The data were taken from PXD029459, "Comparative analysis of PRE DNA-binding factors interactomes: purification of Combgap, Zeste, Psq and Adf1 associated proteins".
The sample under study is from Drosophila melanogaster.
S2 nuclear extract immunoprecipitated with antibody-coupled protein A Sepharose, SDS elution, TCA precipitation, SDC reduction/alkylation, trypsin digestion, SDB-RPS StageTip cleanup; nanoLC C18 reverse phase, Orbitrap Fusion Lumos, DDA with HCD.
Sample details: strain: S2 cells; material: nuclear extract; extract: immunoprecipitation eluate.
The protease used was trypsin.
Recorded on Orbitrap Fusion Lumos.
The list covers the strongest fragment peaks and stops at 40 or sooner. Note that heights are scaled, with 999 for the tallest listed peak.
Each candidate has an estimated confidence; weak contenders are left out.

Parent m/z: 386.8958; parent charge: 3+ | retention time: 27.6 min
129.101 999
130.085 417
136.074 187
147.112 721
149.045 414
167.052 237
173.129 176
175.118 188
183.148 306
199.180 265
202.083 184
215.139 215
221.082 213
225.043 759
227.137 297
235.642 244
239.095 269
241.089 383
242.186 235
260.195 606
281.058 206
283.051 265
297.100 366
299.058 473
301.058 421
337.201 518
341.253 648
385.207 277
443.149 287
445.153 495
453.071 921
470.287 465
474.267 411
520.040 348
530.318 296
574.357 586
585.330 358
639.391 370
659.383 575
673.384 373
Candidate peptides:
1. KLVEDSNLLK | 99%
Mods: none | Formula: C51H91N13O17 | Mass error: -0.0 ppm | Cleavages seen: 5 of 9 | Source protein: LD45860p (REG, Q9V3P3) | Residues: 119-128 | Taxon: Drosophila melanogaster | Measured neutral mass: 1157.666 Da | Order not shown by the fragments: K1-L2, E4-D5, S6-L8
Labelled peaks: 147.112 y1, 260.195 y2, 574.357 y5, 242.186 b2, 341.253 b3, 585.330 b5, 129.101 y1-H2O, 130.085 y1-NH3, 227.137 b4-NH3++